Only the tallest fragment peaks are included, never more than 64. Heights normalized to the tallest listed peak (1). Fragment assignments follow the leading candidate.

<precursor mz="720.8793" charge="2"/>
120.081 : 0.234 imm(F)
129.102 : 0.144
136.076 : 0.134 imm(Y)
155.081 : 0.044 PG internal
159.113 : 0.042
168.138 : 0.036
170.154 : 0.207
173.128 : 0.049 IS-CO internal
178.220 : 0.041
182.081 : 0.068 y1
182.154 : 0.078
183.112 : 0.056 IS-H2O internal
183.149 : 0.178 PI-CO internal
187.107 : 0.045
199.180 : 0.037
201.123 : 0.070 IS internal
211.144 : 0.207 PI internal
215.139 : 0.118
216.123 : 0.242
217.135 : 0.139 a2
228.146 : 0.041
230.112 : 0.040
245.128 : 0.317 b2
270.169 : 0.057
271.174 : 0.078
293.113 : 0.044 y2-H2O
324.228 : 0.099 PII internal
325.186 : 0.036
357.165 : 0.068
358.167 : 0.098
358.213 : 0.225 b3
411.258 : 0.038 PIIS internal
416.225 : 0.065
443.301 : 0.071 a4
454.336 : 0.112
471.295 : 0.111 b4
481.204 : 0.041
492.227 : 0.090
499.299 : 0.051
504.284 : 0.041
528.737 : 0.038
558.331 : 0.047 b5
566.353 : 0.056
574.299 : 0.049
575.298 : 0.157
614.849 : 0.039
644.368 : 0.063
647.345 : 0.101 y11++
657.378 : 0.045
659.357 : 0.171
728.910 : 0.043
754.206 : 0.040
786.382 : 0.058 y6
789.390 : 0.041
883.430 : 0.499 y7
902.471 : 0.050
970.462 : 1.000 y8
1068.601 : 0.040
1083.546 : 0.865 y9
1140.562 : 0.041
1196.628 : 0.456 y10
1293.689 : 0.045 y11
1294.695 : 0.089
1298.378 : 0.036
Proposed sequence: FPIISPGRVYEY (confidence 0.99)
PTMs: none
Theoretical neutral mass: 1439.7449 Da
Cleavages seen: 7 of 11
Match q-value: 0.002
From protein: F-box only protein 3 (FBXO3, Q9UK99)
Order not fixed by the main ion series: G7-E11

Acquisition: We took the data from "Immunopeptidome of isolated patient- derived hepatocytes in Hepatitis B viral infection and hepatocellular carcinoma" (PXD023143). Species of origin: Homo sapiens. Conditions of this sample: extract: HLA-I bound peptides (immunoprecipitation). Undigested sample; no protease applied. Mass spectrometer Orbitrap Fusion Lumos, fragmentation HCD.